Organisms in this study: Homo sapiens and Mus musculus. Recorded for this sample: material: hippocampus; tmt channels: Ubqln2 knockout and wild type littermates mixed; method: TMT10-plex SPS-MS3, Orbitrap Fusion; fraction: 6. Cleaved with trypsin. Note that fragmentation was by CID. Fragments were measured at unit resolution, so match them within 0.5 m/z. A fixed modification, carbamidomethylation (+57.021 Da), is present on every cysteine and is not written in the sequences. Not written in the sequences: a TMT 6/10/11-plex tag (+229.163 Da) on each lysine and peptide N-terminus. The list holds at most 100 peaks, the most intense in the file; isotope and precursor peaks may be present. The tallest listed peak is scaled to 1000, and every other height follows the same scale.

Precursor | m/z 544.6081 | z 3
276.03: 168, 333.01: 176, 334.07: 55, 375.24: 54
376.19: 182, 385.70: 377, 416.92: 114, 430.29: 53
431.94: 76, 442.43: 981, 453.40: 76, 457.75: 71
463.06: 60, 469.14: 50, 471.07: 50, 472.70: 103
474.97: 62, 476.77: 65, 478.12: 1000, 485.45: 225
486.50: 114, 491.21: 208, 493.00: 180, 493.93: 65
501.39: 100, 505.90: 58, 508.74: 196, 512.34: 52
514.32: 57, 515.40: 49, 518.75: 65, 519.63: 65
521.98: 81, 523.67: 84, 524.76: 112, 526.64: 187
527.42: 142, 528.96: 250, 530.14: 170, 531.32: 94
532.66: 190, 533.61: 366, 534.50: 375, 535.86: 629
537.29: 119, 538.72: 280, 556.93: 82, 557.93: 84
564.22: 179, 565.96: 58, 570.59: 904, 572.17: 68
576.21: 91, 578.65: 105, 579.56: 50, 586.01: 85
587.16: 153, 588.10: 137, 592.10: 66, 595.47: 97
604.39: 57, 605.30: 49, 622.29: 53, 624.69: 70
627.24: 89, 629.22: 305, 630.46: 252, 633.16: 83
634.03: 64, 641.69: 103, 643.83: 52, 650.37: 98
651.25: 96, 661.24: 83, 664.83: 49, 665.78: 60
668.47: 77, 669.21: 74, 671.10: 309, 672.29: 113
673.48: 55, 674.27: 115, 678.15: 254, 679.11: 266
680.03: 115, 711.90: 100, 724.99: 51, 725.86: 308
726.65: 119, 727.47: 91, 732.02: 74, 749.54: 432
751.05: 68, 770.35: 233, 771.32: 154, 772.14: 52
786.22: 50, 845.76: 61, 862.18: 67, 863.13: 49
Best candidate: DVGGIVLANACGPC
P(correct): 90%
PTMs: only the fixed ones
Elemental formula: C65[13C]4H115N18[15N]O22S2
Theoretical neutral mass: 1630.8010 Da
Precursor error: +0.9 ppm
Share of listed intensity explained: 37%
Backbone bonds with an ion: 8 of 13
Neutral mass: 1630.802 Da
Marked peaks:
ion	m/z
y2	276.03
y3	333.01
y4	493.00
y5	564.22
y6	678.15
y8	862.18
b5	671.10
b6	770.35
b7^2+	442.43
b8^2+	478.12
b9^2+	534.50
b10^2+	570.59
b11^2+	650.37
b12^2+	679.11
precursor-18^3+	538.72
y4 isotope	493.93
b5 isotope	672.29